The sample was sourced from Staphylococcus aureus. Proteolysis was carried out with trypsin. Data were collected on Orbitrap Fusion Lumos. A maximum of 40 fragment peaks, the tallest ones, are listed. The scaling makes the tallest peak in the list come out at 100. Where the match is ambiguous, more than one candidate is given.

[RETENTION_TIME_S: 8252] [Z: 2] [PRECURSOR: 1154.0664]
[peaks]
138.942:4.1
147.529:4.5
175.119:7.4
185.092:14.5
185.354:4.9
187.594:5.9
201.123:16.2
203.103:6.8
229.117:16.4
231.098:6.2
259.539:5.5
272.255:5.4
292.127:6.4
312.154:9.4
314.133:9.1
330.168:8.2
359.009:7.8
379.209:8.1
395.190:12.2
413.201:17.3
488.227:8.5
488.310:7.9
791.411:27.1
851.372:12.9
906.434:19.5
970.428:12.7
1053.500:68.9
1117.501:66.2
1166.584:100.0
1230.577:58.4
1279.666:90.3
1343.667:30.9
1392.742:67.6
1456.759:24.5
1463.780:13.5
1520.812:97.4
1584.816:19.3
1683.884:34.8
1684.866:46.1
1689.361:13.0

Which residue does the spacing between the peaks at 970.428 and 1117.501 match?
With a residue mass of 147.068, phenylalanine (F) matches the gap of 147.073.

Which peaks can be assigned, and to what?
y1 175.119; y3 379.209; y8 970.428; y9 1117.501; y10 1230.577; y11 1343.667; y12 1456.759; y14 1584.816; b2 229.117; b3 330.168; b8 851.372; y8-CH4SO 906.434; y9-CH4SO 1053.500; y10-CH4SO 1166.584; y11-CH4SO 1279.666; y13-CH4SO 1463.780; y14-CH4SO 1520.812; y15-CH4SO 1683.884; b3-H2O 312.154; b4-H2O 413.201; a2 201.123; int. YGA 292.127

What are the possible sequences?
DITTEYGALLIFDEVM(ox)TGFR
Confidence in the match: very high, 99%

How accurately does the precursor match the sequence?
+1.8 ppm, based on a calculated m/z of 1154.0643.

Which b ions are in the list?
b2, b3 and b8.